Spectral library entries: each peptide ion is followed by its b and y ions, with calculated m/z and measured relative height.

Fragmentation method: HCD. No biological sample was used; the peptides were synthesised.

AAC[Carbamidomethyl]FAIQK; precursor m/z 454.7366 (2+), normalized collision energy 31
143.081 (65.9) b2, 147.113 (90.0) y1, 230.150 (1.8) y4++, 275.171 (43.6) y2, 303.112 (23.0) b3
383.699 (32.6) y6++, 388.255 (18.9) y3, 450.181 (7.4) b4, 459.293 (60.3) y4, 521.218 (15.7) b5
606.361 (100.0) y5, 634.302 (6.8) b6, 762.360 (2.2) b7, 766.392 (62.9) y6, 837.429 (6.8) y7

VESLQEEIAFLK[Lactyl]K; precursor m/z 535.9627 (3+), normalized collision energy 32
147.113 (9.5) y1, 229.118 (32.8) b2, 230.660 (1.2) y3++, 304.194 (10.3) y4++, 316.150 (21.7) b3
339.713 (4.2) y5++, 347.229 (60.7) y2, 396.255 (2.2) y6++, 429.234 (9.1) b4, 460.313 (57.0) y3
460.776 (0.9) y7++, 557.293 (15.8) b5, 607.381 (71.7) y4, 678.419 (100.0) y5, 686.336 (20.2) b6
791.503 (30.2) y6, 815.378 (21.7) b7, 920.545 (7.0) y7, 928.462 (3.8) b8, 999.499 (1.0) b9
1049.588 (6.7) y8, 1177.646 (0.6) y9

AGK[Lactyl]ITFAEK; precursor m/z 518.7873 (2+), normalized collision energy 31
129.066 (19.4) b2, 147.113 (20.5) y1, 276.155 (15.5) y2, 329.182 (100.0) b3, 347.193 (21.9) y3
442.266 (3.0) b4, 454.758 (20.5) y7++, 483.269 (8.0) y8++, 494.261 (37.6) y4, 543.314 (0.9) b5
595.309 (84.0) y5, 690.382 (6.0) b6, 708.393 (93.5) y6, 890.462 (0.3) b8, 908.509 (10.1) y7
965.530 (11.5) y8